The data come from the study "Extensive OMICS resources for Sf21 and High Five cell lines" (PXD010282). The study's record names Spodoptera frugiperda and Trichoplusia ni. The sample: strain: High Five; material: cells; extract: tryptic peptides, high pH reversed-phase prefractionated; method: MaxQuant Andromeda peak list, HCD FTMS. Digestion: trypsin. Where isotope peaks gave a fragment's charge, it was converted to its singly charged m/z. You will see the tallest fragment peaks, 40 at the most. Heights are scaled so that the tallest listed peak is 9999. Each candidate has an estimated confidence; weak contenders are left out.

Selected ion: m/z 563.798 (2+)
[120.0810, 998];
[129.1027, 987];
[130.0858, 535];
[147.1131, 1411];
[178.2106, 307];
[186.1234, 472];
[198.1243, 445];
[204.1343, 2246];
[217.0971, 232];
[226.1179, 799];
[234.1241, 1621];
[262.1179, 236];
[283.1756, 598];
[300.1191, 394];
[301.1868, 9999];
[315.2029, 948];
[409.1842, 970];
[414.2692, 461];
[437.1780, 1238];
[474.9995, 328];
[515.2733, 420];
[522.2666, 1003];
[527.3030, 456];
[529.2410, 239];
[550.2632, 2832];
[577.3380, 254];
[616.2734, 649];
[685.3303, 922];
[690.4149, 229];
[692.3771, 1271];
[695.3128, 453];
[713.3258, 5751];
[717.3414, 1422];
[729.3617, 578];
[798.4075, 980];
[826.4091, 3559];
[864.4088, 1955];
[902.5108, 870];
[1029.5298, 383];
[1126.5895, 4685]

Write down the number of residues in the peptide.
It has 10 residues.

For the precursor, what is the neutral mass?
Result 1125.581 Da; calc: (m/z − 1.00728) × 2.

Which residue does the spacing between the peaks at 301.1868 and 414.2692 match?
The spacing of 113.0824 matches leucine or isoleucine (L/I), whose residue mass is 113.0841.

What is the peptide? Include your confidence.
PSDHLYIPGK - 0.99

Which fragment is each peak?
y1-18 129.1027
y1-17 130.0858
y1 147.1131
y2-18 186.1234
y2 204.1343
y3-18 283.1756
b3 300.1191
y3 301.1868
a4 409.1842
y4 414.2692
b4 437.1780
y9^2+ 515.2733
a5 522.2666
DHLY internal 529.2410
b5 550.2632
y5 577.3380
a6 685.3303
y6 690.4149
b6-18 695.3128
b6 713.3258
b7 826.4091
y9 1029.5298
precursor 1126.5895

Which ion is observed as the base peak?
At m/z 301.1868: y3, corresponding to the last 3 residues (PGK), charge 1+.

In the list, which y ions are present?
y1, y2, y3, y4, y5, y6 and y9.

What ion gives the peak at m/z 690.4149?
Ion y6 is the peak at m/z 690.4149: the last 6 residues (LYIPGK), charge 1+.